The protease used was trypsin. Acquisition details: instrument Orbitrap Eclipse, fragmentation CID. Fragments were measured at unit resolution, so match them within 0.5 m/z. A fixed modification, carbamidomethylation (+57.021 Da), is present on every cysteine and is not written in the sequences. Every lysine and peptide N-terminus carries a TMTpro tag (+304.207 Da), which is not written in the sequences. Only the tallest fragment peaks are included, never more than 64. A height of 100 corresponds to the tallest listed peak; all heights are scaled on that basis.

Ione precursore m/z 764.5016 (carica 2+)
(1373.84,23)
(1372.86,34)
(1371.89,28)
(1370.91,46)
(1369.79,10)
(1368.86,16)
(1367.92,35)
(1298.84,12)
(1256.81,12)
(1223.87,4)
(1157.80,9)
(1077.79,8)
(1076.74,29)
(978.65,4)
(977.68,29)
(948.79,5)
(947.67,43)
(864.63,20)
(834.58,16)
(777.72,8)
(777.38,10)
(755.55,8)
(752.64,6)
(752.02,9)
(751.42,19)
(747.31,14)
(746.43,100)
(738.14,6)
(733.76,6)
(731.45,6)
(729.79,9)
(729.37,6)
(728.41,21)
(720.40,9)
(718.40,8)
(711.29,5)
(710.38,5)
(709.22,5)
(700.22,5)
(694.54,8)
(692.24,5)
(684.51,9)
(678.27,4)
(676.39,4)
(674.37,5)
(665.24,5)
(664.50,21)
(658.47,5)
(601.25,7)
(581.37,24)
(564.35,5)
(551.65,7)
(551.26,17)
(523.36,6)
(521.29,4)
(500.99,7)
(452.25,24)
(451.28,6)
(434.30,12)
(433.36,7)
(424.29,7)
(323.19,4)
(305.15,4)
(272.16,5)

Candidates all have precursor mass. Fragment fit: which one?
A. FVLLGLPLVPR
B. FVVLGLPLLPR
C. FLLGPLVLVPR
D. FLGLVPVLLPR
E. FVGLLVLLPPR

The answer is A. Count of matched b and y ions: 15 for A, 6 for B, 6 for C, 6 for D and 8 for E.

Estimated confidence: 99%
Interpreted peaks:
272.16,y2
424.29,a1
452.25,b1
523.36,a2
551.26,b2
564.35,y5-NH3
581.37,y5
664.50,b3
694.54,y6
751.42,y7
755.55,prec-H2O(2+)
834.58,b5
864.63,y8
947.67,b6
948.79,b6 13C
977.68,y9
978.65,y9 13C
1076.74,y10
1077.79,y10 13C
1157.80,b8
1256.81,b9